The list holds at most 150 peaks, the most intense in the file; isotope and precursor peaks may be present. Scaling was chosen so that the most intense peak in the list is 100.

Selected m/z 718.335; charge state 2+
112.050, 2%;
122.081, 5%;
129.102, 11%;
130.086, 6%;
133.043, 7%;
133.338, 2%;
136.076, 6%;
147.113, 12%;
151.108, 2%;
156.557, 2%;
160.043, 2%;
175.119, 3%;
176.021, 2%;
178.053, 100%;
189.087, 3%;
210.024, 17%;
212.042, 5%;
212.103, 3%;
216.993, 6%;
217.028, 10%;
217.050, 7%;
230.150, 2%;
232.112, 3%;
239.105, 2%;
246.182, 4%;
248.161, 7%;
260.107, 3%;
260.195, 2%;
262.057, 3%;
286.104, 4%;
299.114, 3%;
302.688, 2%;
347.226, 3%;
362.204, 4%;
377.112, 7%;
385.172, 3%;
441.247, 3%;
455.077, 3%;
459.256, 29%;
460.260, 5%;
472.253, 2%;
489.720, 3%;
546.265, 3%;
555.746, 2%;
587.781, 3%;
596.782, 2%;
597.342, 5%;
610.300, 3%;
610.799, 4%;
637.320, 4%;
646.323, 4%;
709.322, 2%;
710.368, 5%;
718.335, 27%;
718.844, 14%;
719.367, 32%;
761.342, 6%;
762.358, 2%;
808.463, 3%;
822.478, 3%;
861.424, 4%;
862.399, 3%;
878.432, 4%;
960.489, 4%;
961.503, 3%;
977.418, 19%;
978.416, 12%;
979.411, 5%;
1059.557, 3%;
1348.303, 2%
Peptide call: TDC(cam)VVMRDPNTK (0.99)
Molecular formula: C57H98N18O21S2 | Calculated mass: 1434.6595 Da | Matched intensity: 36% | Bond coverage: 8 of 11 | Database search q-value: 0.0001 | Measured neutral mass: 1434.655 Da | Termini: one end was not made by the enzyme | Stretches of unproven order: T1-D2, M6-D8
Annotation:
129.10: y1-H2O
130.09: y1-NH3
133.04: immonium C(cam)
147.11: y1
189.09: a2
230.15: y2-H2O
248.16: y2
362.20: y3
377.11: b3
441.25: y4-H2O
459.26: y4
460.26: y4 13C
610.30: y10^2
610.80: y10^2 13C
718.34: prec^2
861.42: y7
960.49: y8
977.42: b8
978.42: b8 13C
979.41: b8 13C2
1059.56: y9

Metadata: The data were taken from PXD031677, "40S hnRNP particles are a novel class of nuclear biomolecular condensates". The sample under study is from Homo sapiens. Protein digestion was performed with trypsin.